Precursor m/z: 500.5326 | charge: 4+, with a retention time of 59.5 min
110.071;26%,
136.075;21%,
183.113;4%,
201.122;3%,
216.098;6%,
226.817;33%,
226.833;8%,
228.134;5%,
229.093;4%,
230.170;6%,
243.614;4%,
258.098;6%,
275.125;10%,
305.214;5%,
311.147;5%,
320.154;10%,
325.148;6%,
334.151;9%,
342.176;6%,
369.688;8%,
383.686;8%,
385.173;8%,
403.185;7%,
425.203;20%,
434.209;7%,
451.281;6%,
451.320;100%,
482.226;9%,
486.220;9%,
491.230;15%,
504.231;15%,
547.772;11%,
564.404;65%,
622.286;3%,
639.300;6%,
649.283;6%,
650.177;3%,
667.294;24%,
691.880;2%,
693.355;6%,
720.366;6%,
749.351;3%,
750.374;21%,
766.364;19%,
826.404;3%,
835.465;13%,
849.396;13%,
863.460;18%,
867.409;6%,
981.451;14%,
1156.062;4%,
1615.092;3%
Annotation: y1 = 451.320, y2 = 564.404, b2 = 275.125, b3 = 403.185, b4 = 504.231, b5 = 667.294, b5(2+) = 334.151, b6 = 766.364, b6(2+) = 383.686, b7 = 867.409, b7(2+) = 434.209, b8 = 981.451, b8(2+) = 491.230, b9(2+) = 547.772, b3-H2O = 385.173, b4-H2O = 486.220, b4-H2O(2+) = 243.614, b5-H2O = 649.283, b5-H2O(2+) = 325.148, b7-H2O = 849.396, b7-H2O(2+) = 425.203, b8-H2O(2+) = 482.226, a5 = 639.300, internal VT-H2O = 183.113, internal VT = 201.122, internal TN = 216.098, internal NL = 228.134, internal NN = 229.093, internal NLN = 342.176, immonium H = 110.071, immonium Y = 136.075, whole tag = 305.214
Hits:
- HHQTYVTNLNNLIK[TMTpro], confident
Mods: a TMTpro tag on K14; Mass error: +2.1 ppm; Bonds covered: 10 of 13; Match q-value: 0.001; Measured neutral mass: 1998.101 Da

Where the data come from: Digestion was done with trypsin. Instrument: Orbitrap Fusion Lumos.